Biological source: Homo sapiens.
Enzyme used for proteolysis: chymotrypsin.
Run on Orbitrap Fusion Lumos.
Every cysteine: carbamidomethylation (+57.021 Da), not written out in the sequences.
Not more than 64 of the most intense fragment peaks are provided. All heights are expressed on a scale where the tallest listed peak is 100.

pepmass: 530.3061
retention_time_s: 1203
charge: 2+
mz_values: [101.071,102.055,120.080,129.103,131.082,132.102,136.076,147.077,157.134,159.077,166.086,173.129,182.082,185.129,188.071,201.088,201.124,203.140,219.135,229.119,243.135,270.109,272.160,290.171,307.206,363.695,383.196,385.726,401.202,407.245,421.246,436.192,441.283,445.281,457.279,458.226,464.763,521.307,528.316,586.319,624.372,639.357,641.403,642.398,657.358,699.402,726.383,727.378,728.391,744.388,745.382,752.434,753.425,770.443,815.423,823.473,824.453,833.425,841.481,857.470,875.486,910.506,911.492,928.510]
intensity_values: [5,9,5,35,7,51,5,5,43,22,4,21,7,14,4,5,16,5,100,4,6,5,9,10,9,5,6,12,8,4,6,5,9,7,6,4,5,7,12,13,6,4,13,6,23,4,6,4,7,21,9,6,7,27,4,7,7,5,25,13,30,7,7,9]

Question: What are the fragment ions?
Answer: 101.071 = immonium Q | 102.055 = immonium E | 131.082 = AS-28 internal | 132.102 = y1 | 157.134 = a2 | 159.077 = AS internal | 185.129 = b2 | 201.088 = EA internal | 201.124 = y2-18 | 219.135 = y2 | 243.135 = LE internal | 272.160 = y3-18 | 290.171 = y3 | 385.726 = b7^2 | 401.202 = y4-18 | 421.246 = b8^2 | 441.283 = b4 | 457.279 = LKQS internal | 458.226 = QSLE internal | 464.763 = b9^2 | 521.307 = prec-18^2 | 528.316 = b5 | 624.372 = b6-17 | 641.403 = b6 | 752.434 = b7-18 | 770.443 = b7 | 823.473 = b8-18 | 824.453 = b8-17 | 841.481 = b8 | 857.470 = y8-18 | 875.486 = y8 | 910.506 = b9-18 | 911.492 = b9-17 | 928.510 = b9

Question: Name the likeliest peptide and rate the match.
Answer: ALKQSLEASL
Confidence: 0.99

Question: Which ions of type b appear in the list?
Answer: b2, b4, b5, b6, b7, b8 and b9.